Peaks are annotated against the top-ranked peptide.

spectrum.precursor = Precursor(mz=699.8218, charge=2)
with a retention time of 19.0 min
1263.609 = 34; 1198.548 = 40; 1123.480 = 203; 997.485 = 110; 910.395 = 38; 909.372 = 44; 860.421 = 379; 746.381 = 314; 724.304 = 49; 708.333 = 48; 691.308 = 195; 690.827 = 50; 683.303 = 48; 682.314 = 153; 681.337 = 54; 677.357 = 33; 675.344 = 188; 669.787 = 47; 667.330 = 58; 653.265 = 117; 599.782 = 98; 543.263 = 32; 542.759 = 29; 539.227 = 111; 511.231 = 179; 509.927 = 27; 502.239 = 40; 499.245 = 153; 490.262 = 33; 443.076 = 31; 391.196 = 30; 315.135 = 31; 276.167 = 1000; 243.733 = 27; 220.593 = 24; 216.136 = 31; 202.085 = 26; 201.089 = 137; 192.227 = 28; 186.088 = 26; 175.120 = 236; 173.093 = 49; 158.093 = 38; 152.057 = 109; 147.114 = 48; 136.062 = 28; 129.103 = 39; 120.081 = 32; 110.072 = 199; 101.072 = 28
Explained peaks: 101.072: Imm-Q; 110.072: Imm-H; 158.093: y1-NH3; 173.093: a2; 175.120: y1; 186.088: int NA; 201.089: b2; 202.085: int NS; 276.167: y2; 315.135: b3; 391.196: y3; 490.262: y4; 499.245: y9++; 511.231: a5; 539.227: b5; 542.759: y10++; 543.263: y10++ iso1; 599.782: y11++; 653.265: b6; 675.344: y6; 690.827: parent-H2O++; 691.308: parent-NH3++; 724.304: b7; 746.381: y7; 860.421: y8; 909.372: b9; 997.485: y9; 1123.480: b11; 1198.548: y11
Likeliest peptide: AENSHNAGQVDTR (very strong, 99%)
Modified residues: none; Elemental formula: C54H87N21O23; Precursor mass error: +0.5 ppm; Intensity explained: 81%; Bond coverage: 10 of 12; Protein match: Ankyrin repeat and KH domain-containing protein 1 (ANKHD1, Q8IWZ3); Protein's organism: Homo sapiens; Measured neutral mass: 1397.629 Da; Order not fixed by the main ion series: A1-E2, G8-Q9

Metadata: The sample is from Homo sapiens. Sample details: material: cells; extract: HLA class I bound peptides (immunoprecipitation); fraction: SCX fraction 1. Which fragmentation method? HCD.